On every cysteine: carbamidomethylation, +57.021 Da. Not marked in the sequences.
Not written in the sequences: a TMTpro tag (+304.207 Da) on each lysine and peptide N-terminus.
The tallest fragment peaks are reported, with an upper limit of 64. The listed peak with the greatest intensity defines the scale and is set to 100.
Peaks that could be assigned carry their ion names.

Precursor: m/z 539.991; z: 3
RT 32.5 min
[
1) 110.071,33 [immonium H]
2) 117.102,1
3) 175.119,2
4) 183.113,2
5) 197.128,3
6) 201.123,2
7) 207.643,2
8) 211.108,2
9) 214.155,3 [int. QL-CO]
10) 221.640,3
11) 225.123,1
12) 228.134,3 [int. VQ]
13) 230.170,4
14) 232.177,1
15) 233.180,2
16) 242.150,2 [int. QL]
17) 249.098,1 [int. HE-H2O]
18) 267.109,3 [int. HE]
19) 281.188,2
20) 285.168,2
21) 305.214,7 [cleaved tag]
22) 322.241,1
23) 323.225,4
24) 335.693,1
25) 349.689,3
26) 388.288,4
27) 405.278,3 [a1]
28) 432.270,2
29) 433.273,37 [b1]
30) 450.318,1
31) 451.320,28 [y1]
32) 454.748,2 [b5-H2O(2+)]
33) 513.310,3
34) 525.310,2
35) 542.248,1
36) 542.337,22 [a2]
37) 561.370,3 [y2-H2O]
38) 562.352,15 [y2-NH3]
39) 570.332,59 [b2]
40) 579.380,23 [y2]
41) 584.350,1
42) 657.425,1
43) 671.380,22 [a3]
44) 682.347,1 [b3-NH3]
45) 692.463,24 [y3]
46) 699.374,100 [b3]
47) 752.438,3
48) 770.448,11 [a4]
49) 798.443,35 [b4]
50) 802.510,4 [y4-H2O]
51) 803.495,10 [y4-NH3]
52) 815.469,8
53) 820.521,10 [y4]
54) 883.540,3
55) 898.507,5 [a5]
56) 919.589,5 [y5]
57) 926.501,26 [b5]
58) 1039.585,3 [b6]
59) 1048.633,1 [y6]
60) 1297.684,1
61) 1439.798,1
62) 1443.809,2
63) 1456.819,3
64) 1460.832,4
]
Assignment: QHEVQLQK, 0.99
Molecular formula: C59[13C]14H122N16[15N]4O20
Monoisotopic mass: 1616.9495 Da
Explained intensity: 86%
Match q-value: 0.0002
From protein: Histone deacetylase (Hdac5, A0A8I6G4R8)
Position in protein: 109-116
Precursor neutral mass: 1616.951 Da
Residues whose order the peaks leave open: none

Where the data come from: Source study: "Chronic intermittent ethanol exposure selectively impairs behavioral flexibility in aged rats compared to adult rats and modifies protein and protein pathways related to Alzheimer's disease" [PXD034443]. Taxonomy: Rattus norvegicus. Conditions of this sample: material: hippocampus; time: aged (70 weeks old at start); tmt mix: ethanol gavage and water gavage rats; fraction: 1. Enzymatic digestion was performed using trypsin. The data come from Q Exactive HF.